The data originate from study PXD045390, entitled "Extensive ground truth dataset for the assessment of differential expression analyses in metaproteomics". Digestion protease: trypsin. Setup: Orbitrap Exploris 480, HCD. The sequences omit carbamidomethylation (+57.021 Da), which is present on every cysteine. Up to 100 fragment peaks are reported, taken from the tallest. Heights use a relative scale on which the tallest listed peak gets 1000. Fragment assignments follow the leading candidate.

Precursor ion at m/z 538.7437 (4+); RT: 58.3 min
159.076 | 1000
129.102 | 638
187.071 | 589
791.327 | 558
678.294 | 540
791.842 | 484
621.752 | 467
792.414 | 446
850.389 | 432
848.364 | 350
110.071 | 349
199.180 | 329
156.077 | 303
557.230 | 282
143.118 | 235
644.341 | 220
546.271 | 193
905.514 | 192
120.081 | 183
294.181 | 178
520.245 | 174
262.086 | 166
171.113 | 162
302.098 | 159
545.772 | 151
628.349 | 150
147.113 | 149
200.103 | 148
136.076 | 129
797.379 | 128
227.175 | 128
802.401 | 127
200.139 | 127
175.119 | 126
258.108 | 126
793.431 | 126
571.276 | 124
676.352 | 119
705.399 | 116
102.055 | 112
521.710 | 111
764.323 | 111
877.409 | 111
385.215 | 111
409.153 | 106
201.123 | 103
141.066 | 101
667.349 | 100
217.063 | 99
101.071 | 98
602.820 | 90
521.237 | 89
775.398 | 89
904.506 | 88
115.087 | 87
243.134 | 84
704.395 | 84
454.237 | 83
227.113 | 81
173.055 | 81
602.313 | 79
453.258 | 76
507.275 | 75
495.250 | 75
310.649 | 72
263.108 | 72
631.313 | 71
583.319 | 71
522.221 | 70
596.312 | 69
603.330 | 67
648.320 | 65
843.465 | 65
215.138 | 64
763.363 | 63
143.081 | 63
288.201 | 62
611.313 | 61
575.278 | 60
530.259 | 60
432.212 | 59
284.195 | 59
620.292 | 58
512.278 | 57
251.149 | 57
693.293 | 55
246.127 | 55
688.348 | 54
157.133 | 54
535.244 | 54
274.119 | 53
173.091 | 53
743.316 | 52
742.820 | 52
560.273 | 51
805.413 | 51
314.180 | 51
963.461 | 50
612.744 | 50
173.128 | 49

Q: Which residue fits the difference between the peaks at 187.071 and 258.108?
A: For a gap of 71.037, the match is alanine (A), with residue mass 71.037.

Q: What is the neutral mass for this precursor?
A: The expression (m/z − 1.00728) × 4 evaluates to 2150.946 Da.

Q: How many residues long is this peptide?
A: The peptide is 18 residues long.

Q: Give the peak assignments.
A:
immonium E: 102.055
immonium F: 120.081
a2: 159.076
y1: 175.119
b2: 187.071
y3++: 246.127
b3: 258.108
y4++: 310.649
int AKN: 314.180
y7++: 521.710
y8++: 557.230
b6: 571.276
y9-H2O++: 612.744
y4: 620.292
y9++: 621.752
y10++: 678.294
y11++: 742.820
y11++ isotope: 743.316
b8: 797.379
y13++: 848.364

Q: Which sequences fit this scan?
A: DAAAKNPEIEAFCDECRR - almost certain

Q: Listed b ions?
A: b2, b3, b6 and b8.

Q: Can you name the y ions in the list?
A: y1, y3, y4, y7, y8, y9, y10, y11 and y13.

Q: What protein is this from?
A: Leucine--tRNA ligase 2 (leuS2, Q1MA25, Rhizobium johnstonii), residues 276 to 293 (not unique: other genes encoding it, 1).